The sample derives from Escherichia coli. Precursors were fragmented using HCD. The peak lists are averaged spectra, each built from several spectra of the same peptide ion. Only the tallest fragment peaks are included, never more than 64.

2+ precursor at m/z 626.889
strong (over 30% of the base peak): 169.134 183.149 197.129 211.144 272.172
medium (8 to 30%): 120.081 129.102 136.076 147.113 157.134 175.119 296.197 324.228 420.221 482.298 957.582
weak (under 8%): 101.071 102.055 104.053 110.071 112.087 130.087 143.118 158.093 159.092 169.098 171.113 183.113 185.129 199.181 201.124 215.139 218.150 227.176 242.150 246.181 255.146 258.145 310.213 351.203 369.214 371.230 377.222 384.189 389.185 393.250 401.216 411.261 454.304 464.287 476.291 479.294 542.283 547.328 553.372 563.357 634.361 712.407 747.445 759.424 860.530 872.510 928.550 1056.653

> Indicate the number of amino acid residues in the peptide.
Number of residues: 12.

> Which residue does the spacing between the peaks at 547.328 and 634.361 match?
They sit 87.033 apart, and that matches serine (S) (residue mass 87.032).

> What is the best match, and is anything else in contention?
PVVPLLSAVMVK
Match probability: 99%

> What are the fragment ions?
b2 197.129
a2 169.134
int. PL 211.144
int. PL-CO 183.149
y9 957.582
int. PLL 324.228
int. PLLSA 482.298
y1 147.113
b3 296.197
y1-H2O 129.102
y7 747.445
y1-NH3 130.087
y6 634.361
y3 377.222
int. PLLS 411.261
int. AVMV 401.216
int. SAV 258.145
y2 246.181
y4 476.291
int. AV-CO 143.118
b4 393.250
int. LL-CO 199.181
y10 1056.653
int. SAVM 389.185
y8 860.530
y9^2 479.294
int. LS-H2O 183.113
int. LS 201.124
int. AV 171.113
int. LSAV 371.230
Imm-M 104.053
int. LL 227.176
y5 547.328
int. VPL 310.213